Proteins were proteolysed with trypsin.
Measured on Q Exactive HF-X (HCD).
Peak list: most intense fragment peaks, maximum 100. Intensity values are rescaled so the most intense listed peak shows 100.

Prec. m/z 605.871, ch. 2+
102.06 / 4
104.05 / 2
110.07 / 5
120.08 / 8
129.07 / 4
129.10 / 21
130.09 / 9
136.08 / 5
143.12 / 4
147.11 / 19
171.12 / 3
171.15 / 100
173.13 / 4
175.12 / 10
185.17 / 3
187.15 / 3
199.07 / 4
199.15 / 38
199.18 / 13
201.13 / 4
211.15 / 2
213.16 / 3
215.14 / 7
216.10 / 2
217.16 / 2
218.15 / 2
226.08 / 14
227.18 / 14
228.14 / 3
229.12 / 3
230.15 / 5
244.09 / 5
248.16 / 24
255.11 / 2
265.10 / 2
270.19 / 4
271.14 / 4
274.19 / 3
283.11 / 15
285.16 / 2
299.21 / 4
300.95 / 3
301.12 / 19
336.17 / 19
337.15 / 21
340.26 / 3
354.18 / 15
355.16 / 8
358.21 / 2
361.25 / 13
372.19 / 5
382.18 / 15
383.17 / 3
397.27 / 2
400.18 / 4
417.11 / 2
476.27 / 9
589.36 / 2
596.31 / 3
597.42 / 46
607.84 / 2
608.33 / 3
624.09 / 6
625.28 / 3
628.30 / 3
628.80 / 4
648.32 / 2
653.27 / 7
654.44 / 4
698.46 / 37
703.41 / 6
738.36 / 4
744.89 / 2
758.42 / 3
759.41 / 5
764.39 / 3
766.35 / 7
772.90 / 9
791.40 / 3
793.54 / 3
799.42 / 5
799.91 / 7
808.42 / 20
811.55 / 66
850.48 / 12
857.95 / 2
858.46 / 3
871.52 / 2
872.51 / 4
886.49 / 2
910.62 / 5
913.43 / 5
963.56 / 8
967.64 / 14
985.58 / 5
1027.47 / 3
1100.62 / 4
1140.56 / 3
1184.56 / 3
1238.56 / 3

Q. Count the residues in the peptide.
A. 11 residues long.

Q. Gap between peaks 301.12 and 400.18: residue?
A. The distance between the peaks is 99.06, which fits the residue mass of valine (V), 99.07.

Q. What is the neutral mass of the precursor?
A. The value is 1209.727 Da, the product of (m/z − 1.00728) and 2.

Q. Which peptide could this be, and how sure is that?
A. ENGVLTPIIVR
How sure: firm

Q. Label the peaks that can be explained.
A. 102.06 is a1, 175.12 is y1, 216.10 is a2, 226.08 is b2-H2O, 244.09 is b2, 271.14 is NGV internal, 274.19 is y2, 283.11 is b3-H2O, 299.21 is y5++, 301.12 is b3, 372.19 is a4, 382.18 is b4-H2O, 397.27 is y7-H2O++, 400.18 is b4, 596.31 is b6-H2O, 597.42 is y5, 698.46 is y6, 793.54 is y7-H2O, 811.55 is y7, 910.62 is y8, 967.64 is y9
Likely also present: VVAGGTDNHLFNLDLTK (3+, m/z 605.32): 147.11 is y1, 199.15 is b2, 248.16 is y2, 270.19 is b3, 361.25 is y3, 476.27 is y4, 589.36 is y5, 703.41 is y6, 850.48 is y7, 963.56 is y8, 1100.62 is y9